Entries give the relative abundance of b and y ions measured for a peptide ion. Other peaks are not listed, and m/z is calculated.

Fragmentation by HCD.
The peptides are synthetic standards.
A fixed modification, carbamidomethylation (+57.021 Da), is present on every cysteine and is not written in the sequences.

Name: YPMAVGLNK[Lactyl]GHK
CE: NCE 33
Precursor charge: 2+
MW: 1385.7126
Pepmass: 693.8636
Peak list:
Masse 147.11 Int. 5 (y1)
Masse 261.12 Int. 29 (b2)
Masse 284.17 Int. 8 (y2)
Masse 341.19 Int. 10 (y3)
Masse 392.16 Int. 12 (b3)
Masse 413.23 Int. 2 (y7 2+)
Masse 462.77 Int. 5 (y8 2+)
Masse 463.20 Int. 25 (b4)
Masse 498.29 Int. 4 (y9 2+)
Masse 541.31 Int. 9 (y4)
Masse 562.27 Int. 8 (b5)
Masse 563.81 Int. 9 (y10 2+)
Masse 612.33 Int. 47 (y11 2+)
Masse 619.29 Int. 1 (b6)
Masse 655.35 Int. 15 (y5)
Masse 768.44 Int. 10 (y6)
Masse 825.46 Int. 100 (y7)
Masse 924.53 Int. 54 (y8)
Masse 995.56 Int. 70 (y9)
Masse 1126.60 Int. 55 (y10)
Masse 1223.66 Int. 8 (y11)

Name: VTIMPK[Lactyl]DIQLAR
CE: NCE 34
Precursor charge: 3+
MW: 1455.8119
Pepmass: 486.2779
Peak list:
Masse 175.12 Int. 63 (y1)
Masse 201.12 Int. 33 (b2)
Masse 246.16 Int. 21 (y2)
Masse 314.21 Int. 15 (b3)
Masse 359.24 Int. 37 (y3)
Masse 445.25 Int. 5 (b4)
Masse 458.27 Int. 6 (y7 2+)
Masse 487.30 Int. 100 (y4)
Masse 506.79 Int. 35 (y8 2+)
Masse 600.38 Int. 29 (y5)
Masse 679.38 Int. 4 (y11 2+)
Masse 715.41 Int. 45 (y6)
Masse 915.53 Int. 11 (y7)
Masse 1012.58 Int. 23 (y8)
Masse 1143.62 Int. 3 (y9)

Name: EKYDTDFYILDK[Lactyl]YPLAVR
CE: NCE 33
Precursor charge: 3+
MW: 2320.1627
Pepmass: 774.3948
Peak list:
Masse 175.12 Int. 45 (y1)
Masse 211.11 Int. 4 (b3 2+)
Masse 258.14 Int. 19 (b2)
Masse 274.19 Int. 4 (y2)
Masse 278.18 Int. 12 (y5 2+)
Masse 345.22 Int. 10 (y3)
Masse 458.31 Int. 9 (y4)
Masse 555.36 Int. 100 (y5)
Masse 718.42 Int. 51 (y6)
Masse 752.31 Int. 8 (b6)
Masse 899.38 Int. 14 (b7)
Masse 918.54 Int. 32 (y7)
Masse 1033.57 Int. 52 (y8)
Masse 1062.44 Int. 19 (b8)
Masse 1146.65 Int. 35 (y9)
Masse 1175.53 Int. 9 (b9)

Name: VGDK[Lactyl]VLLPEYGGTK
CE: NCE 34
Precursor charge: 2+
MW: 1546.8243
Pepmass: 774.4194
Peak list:
Masse 147.11 Int. 4 (y1)
Masse 157.10 Int. 3 (b2)
Masse 248.16 Int. 2 (y2)
Masse 272.12 Int. 4 (b3)
Masse 305.18 Int. 4 (y3)
Masse 362.20 Int. 13 (y4)
Masse 472.24 Int. 29 (b4)
Masse 525.27 Int. 22 (y5)
Masse 571.31 Int. 11 (b5)
Masse 654.31 Int. 4 (y6)
Masse 684.39 Int. 6 (b6)
Masse 751.36 Int. 100 (y7)
Masse 864.45 Int. 34 (y8)
Masse 977.53 Int. 54 (y9)
Masse 1076.60 Int. 22 (y10)
Masse 1276.71 Int. 1 (y11)
Masse 1391.74 Int. 1 (y12)
Masse 1448.76 Int. 1 (y13)

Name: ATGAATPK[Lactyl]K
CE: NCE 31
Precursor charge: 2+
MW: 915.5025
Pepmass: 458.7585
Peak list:
Masse 147.11 Int. 15 (y1)
Masse 173.09 Int. 52 (b2)
Masse 230.11 Int. 24 (b3)
Masse 301.15 Int. 17 (b4)
Masse 308.69 Int. 10 (y5 2+)
Masse 344.21 Int. 13 (y6 2+)
Masse 347.23 Int. 8 (y2)
Masse 372.19 Int. 2 (b5)
Masse 372.72 Int. 11 (y7 2+)
Masse 423.24 Int. 14 (y8 2+)
Masse 444.28 Int. 100 (y3)
Masse 473.24 Int. 2 (b6)
Masse 545.33 Int. 22 (y4)
Masse 570.29 Int. 7 (b7)
Masse 616.37 Int. 33 (y5)
Masse 687.40 Int. 15 (y6)
Masse 744.43 Int. 83 (y7)
Masse 770.40 Int. 2 (b8)

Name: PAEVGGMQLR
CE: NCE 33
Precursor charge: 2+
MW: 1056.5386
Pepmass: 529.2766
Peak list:
Masse 169.10 Int. 53 (b2)
Masse 175.12 Int. 17 (y1)
Masse 288.20 Int. 3 (y2)
Masse 298.14 Int. 60 (b3)
Masse 380.71 Int. 1 (y7 2+)
Masse 397.21 Int. 9 (b4)
Masse 416.26 Int. 5 (y3)
Masse 454.23 Int. 1 (b5)
Masse 511.25 Int. 1 (b6)
Masse 547.30 Int. 5 (y4)
Masse 604.32 Int. 15 (y5)
Masse 661.35 Int. 100 (y6)
Masse 760.41 Int. 66 (y7)
Masse 889.46 Int. 82 (y8)
Masse 960.49 Int. 68 (y9)

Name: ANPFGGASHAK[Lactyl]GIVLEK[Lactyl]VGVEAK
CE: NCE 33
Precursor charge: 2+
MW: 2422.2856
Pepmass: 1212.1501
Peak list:
Masse 147.11 Int. 19 (y1)
Masse 186.09 Int. 44 (b2)
Masse 218.15 Int. 38 (y2)
Masse 283.14 Int. 12 (b3)
Masse 347.19 Int. 28 (y3)
Masse 430.21 Int. 12 (b4)
Masse 446.26 Int. 19 (y4)
Masse 503.28 Int. 100 (y5)
Masse 602.35 Int. 41 (y6)
Masse 615.29 Int. 10 (b7)
Masse 802.47 Int. 34 (y7)
Masse 839.38 Int. 22 (b9)
Masse 910.42 Int. 39 (b10)
Masse 931.51 Int. 27 (y8)
Masse 997.55 Int. 14 (y19 2+)
Masse 1044.59 Int. 22 (y9)
Masse 1110.53 Int. 26 (b11)
Masse 1119.61 Int. 36 (y21 2+)
Masse 1143.66 Int. 21 (y10)
Masse 1167.55 Int. 16 (b12)
Masse 1280.64 Int. 34 (b13)
Masse 1313.77 Int. 26 (y12)
Masse 1379.71 Int. 40 (b14)
Masse 1492.79 Int. 15 (b15)
Masse 1513.88 Int. 23 (y13)
Masse 1584.92 Int. 22 (y14)
Masse 1621.83 Int. 30 (b16)
Masse 1721.98 Int. 10 (y15)
Masse 1809.01 Int. 8 (y16)
Masse 1821.95 Int. 9 (b17)

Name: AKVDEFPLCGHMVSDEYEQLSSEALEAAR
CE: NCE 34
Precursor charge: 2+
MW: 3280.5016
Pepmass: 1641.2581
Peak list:
Masse 175.12 Int. 58 (y1)
Masse 630.36 Int. 86 (y6)
Masse 690.35 Int. 56 (b6)
Masse 933.46 Int. 69 (y9)
Masse 1174.61 Int. 98 (y11)
Masse 1466.71 Int. 90 (y13)
Masse 1595.75 Int. 100 (y14)
Masse 1797.81 Int. 96 (y16)

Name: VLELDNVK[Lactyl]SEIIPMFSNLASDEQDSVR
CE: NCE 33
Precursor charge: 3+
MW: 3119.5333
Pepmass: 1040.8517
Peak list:
Masse 175.12 Int. 19 (y1)
Masse 213.16 Int. 14 (b2)
Masse 274.19 Int. 4 (y2)
Masse 342.20 Int. 11 (b3)
Masse 361.22 Int. 33 (y3)
Masse 455.29 Int. 5 (b4)
Masse 476.25 Int. 9 (y4)
Masse 570.31 Int. 5 (b5)
Masse 604.30 Int. 13 (y5)
Masse 684.36 Int. 11 (b6)
Masse 733.35 Int. 31 (y6)
Masse 734.34 Int. 11 (y13 2+)
Masse 783.42 Int. 22 (b7)
Masse 848.37 Int. 34 (y7)
Masse 848.39 Int. 34 (y15 2+)
Masse 935.41 Int. 76 (y8)
Masse 983.54 Int. 16 (b8)
Masse 1006.44 Int. 100 (y9)
Masse 1070.57 Int. 7 (b9)
Masse 1119.53 Int. 23 (y10)
Masse 1199.62 Int. 15 (b10)
Masse 1233.57 Int. 20 (y11)
Masse 1312.70 Int. 12 (b11)
Masse 1320.60 Int. 30 (y12)
Masse 1425.78 Int. 4 (b12)
Masse 1467.67 Int. 15 (y13)
Masse 1598.71 Int. 5 (y14)
Masse 1695.76 Int. 35 (y15)

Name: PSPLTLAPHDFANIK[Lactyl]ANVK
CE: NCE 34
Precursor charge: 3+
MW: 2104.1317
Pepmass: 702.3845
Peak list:
Masse 147.11 Int. 38 (y1)
Masse 185.09 Int. 65 (b2)
Masse 216.13 Int. 3 (y4 2+)
Masse 246.18 Int. 11 (y2)
Masse 282.14 Int. 5 (b3)
Masse 360.22 Int. 18 (y3)
Masse 395.23 Int. 4 (b4)
Masse 431.26 Int. 37 (y4)
Masse 588.81 Int. 3 (b11 2+)
Masse 631.38 Int. 38 (y5)
Masse 664.85 Int. 47 (y11 2+)
Masse 680.40 Int. 10 (b7)
Masse 681.35 Int. 16 (b13 2+)
Masse 713.38 Int. 100 (y12 2+)
Masse 744.46 Int. 11 (y6)
Masse 748.90 Int. 19 (y13 2+)
Masse 805.44 Int. 15 (y14 2+)
Masse 855.96 Int. 64 (y15 2+)
Masse 858.50 Int. 26 (y7)
Masse 912.50 Int. 29 (y16 2+)
Masse 929.54 Int. 28 (y8)
Masse 961.03 Int. 31 (y17 2+)
Masse 1004.55 Int. 16 (y18 2+)
Masse 1076.61 Int. 36 (y9)
Masse 1191.64 Int. 57 (y10)
Masse 1328.70 Int. 18 (y11)
Masse 1425.75 Int. 95 (y12)
Masse 1496.79 Int. 14 (y13)

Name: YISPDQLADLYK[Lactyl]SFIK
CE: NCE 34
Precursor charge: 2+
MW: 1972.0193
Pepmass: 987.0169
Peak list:
Masse 147.11 Int. 13 (y1)
Masse 260.20 Int. 12 (y2)
Masse 277.15 Int. 39 (b2)
Masse 364.19 Int. 21 (b3)
Masse 407.27 Int. 14 (y3)
Masse 461.24 Int. 1 (b4)
Masse 494.30 Int. 37 (y4)
Masse 694.41 Int. 36 (y5)
Masse 704.33 Int. 3 (b6)
Masse 805.43 Int. 9 (y13 2+)
Masse 817.41 Int. 1 (b7)
Masse 848.94 Int. 4 (y14 2+)
Masse 857.48 Int. 42 (y6)
Masse 888.45 Int. 2 (b8)
Masse 970.56 Int. 34 (y7)
Masse 1003.47 Int. 6 (b9)
Masse 1085.59 Int. 54 (y8)
Masse 1116.56 Int. 4 (b10)
Masse 1156.62 Int. 100 (y9)
Masse 1269.71 Int. 41 (y10)
Masse 1397.77 Int. 12 (y11)
Masse 1512.79 Int. 19 (y12)
Masse 1609.85 Int. 26 (y13)
Masse 1696.88 Int. 17 (y14)